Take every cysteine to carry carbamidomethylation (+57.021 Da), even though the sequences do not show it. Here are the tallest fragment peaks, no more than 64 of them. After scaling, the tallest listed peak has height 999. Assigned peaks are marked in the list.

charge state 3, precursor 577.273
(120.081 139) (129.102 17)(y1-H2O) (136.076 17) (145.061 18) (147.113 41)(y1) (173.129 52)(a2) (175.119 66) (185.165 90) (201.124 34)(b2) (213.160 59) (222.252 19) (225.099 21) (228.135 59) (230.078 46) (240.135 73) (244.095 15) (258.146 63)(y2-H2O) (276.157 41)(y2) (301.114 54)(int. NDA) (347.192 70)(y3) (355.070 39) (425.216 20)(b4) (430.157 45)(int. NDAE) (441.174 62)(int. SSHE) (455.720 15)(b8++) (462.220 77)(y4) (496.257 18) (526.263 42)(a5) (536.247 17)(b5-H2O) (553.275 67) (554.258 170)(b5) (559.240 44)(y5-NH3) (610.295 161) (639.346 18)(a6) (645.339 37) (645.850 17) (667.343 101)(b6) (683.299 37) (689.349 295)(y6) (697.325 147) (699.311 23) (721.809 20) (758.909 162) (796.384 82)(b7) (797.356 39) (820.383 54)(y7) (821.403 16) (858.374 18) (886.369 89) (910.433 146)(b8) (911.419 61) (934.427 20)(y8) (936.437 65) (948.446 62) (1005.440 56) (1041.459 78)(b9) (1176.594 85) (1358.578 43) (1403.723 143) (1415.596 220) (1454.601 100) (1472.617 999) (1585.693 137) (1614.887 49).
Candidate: LSSHEIENMINDAEK
ID confidence: confident
Mods: none
Molecular formula: C71H116N20O28S
Backbone bonds with an ion: 11 of 14
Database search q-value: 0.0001
Precursor neutral mass: 1728.797 Da
Order taken from the database: L1-S2, S3-H4, I10-N11

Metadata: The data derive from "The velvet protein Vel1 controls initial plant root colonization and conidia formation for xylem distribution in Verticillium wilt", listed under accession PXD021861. Taxonomy: Verticillium dahliae JR2. Experimental condition: strain: JR2; material: mycelium; medium: potato dextrose medium; time: 72 h growth; extract: GFP-Trap affinity pull-down. Proteolysis was carried out with trypsin. The data come from Q Exactive HF. Fragment peaks have been charge-reduced to 1+ wherever their charge could be determined.